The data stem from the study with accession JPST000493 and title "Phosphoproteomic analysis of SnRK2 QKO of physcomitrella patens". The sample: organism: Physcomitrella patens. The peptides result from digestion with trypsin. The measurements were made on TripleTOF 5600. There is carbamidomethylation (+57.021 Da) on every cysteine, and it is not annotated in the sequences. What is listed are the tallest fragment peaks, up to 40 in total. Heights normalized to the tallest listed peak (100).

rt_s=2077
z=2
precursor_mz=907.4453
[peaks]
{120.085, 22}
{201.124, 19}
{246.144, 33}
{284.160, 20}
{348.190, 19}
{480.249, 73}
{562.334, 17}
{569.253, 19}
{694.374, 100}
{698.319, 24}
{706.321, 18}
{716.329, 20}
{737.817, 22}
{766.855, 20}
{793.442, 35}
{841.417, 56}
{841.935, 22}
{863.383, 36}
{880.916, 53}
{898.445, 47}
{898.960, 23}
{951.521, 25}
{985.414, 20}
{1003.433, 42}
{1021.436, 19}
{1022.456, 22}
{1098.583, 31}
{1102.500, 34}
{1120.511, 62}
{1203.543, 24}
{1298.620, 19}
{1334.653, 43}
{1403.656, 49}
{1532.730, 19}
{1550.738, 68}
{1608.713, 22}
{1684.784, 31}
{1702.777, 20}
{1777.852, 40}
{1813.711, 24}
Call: TVAEDAEFSAVTLSFLN
Assignment confidence: high, 90%
Mass error: -1.2 ppm; Intensity explained: 59%; Measured neutral mass: 1812.876 Da; Order not fixed by the main ion series: T1-V2, A3-E7, S9-A10, T12-L13, S14-F15, L16-N17
Marked peaks:
* 694.374 = y6
* 480.249 = y4
* 1550.738 = b15-H2O
* 1120.511 = b11
* 1403.656 = b14-H2O
* 898.445 = precursor-H2O 2+
* 1334.653 = b13
* 1003.433 = b10-H2O
* 863.383 = b8
* 793.442 = y7
* 1102.500 = b11-H2O
* 246.144 = y2
* 1098.583 = y10
* 951.521 = y9
* 1203.543 = b12-H2O
* 201.124 = b2
* 348.190 = int. LSF
* 569.253 = b6-H2O
* 1021.436 = b10